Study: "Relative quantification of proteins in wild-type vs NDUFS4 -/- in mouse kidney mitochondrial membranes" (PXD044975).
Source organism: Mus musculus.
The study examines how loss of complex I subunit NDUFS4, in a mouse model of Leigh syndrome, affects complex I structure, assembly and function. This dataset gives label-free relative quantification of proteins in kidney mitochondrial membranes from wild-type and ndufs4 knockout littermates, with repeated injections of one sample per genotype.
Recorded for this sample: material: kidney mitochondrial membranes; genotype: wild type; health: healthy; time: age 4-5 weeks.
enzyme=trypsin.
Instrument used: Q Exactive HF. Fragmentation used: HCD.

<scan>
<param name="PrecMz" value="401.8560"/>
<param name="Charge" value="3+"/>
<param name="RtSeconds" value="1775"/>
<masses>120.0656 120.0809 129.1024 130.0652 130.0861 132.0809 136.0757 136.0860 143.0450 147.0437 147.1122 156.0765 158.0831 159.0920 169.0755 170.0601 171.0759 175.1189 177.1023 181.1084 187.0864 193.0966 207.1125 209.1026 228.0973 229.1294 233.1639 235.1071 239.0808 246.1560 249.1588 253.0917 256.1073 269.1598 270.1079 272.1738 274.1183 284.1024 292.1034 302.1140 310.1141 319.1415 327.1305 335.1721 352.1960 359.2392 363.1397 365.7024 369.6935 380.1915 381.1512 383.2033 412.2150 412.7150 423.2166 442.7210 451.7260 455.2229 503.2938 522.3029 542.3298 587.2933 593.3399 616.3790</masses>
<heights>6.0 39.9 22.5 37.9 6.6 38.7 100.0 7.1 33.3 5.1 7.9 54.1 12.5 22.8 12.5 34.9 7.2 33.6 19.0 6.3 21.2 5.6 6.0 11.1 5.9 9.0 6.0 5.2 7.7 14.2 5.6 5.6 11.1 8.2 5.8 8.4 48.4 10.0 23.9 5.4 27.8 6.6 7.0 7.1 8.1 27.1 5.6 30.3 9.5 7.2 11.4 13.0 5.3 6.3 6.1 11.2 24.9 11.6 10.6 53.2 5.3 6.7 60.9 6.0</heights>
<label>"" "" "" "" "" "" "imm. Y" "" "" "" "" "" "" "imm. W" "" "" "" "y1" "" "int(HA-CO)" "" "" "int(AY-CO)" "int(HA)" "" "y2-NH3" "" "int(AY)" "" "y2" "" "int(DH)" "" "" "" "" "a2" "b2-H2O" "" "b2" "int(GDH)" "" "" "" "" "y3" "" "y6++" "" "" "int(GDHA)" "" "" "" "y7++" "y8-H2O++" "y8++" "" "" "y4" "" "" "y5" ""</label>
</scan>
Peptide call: DWGDHAYIAR
Probability: 99%
Modifications: none
Backbone bonds with an ion: 8 of 9
From protein: Low-density lipoprotein receptor-related protein 2 (Lrp2, A2ARV4)
Species: Mus musculus
Specificity: one end was not made by the enzyme
Order taken from the database: D1-W2